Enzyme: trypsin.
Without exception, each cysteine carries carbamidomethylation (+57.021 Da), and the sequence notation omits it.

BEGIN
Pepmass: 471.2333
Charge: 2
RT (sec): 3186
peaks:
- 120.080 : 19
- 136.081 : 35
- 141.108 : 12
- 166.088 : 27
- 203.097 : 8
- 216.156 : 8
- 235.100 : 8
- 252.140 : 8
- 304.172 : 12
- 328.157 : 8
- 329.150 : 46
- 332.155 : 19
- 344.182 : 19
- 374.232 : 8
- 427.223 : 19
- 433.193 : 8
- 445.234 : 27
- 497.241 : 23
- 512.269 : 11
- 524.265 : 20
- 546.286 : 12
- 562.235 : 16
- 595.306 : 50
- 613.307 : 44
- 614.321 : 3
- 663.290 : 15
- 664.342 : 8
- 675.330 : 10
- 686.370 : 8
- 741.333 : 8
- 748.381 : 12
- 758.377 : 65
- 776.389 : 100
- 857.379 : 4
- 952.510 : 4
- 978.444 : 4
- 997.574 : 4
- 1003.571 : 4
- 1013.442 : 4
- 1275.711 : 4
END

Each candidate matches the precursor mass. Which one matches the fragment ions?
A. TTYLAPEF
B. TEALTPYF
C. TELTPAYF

Best fit: C
How many b and y ions match? 2 for A, 4 for B and 7 for C.

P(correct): 98%
Fragment ions: 166.088 = y1, 329.150 = y2, 497.241 = y4, 344.182 = b3, 445.234 = b4, 613.307 = b6, 776.389 = b7, 427.223 = b4-H2O, 524.265 = b5-H2O, 595.306 = b6-H2O, 758.377 = b7-H2O, 120.080 = imm. F